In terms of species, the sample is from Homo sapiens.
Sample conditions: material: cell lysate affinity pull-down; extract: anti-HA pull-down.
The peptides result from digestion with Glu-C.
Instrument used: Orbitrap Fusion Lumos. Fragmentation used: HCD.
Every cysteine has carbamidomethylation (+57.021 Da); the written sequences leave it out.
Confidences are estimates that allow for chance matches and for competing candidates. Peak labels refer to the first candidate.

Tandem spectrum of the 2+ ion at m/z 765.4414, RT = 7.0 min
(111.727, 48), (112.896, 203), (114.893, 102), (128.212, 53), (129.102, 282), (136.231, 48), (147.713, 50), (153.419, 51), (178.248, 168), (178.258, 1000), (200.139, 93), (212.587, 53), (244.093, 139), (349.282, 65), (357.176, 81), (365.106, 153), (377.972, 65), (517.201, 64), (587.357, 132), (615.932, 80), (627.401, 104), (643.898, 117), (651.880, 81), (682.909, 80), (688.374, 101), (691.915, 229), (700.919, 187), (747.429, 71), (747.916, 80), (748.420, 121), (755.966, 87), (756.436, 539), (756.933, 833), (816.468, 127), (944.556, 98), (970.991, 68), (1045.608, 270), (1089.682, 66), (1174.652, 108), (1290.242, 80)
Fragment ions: 688.374 [y5], 816.468 [y6 +K], 944.556 [y7 +K], 1045.608 [y8 +T], 587.357 [y9++ +K], 643.898 [y10++ +L], 700.919 [y11++ +N], 244.093 [b2 +EN], 357.176 [b3 +L], 691.915 [b11++], 682.909 [b11-H2O++], 756.436 [prec-H2O++], 756.933 [prec-NH3++]
Sequences that fit: {"ENLKTKKQQRKE": "99%"}
Molecular formula: C64H116N22O21
Calculated monoisotopic mass: 1528.8685 Da
Error: -0.2 ppm
Bonds covered: 8 of 11
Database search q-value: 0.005
Protein match: Large ribosomal subunit protein uL29 (RPL35, P42766)
Location: 100-111
Organism: Homo sapiens
Neutral mass: 1528.868 Da